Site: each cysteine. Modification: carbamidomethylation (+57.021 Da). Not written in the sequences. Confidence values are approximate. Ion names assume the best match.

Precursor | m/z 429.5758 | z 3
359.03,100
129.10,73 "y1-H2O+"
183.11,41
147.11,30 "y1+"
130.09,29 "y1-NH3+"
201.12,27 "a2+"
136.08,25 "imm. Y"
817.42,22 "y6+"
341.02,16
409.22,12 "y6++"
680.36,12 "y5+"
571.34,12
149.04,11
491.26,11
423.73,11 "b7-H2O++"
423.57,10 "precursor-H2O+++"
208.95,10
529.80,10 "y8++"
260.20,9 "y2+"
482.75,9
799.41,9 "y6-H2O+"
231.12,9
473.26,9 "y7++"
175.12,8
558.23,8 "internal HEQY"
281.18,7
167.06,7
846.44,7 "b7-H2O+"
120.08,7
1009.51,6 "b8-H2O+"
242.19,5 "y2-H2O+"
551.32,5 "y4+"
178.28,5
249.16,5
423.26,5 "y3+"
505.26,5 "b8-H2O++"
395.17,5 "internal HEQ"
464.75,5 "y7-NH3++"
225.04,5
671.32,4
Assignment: EVLKHEQYIK (0.99)
Calculated monoisotopic mass: 1285.7030 Da
Precursor mass error: +2.0 ppm
Matched intensity: 56%
Measured neutral mass: 1285.706 Da
Order not fixed by the main ion series: E1-V2

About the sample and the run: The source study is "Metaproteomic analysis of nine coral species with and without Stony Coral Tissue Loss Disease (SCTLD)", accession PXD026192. The sample: organism: Meandrina meandrites; material: coral nubbin (tissue with skeleton). The peptides come from proteins digested with trypsin. Instrument | Orbitrap Fusion Lumos.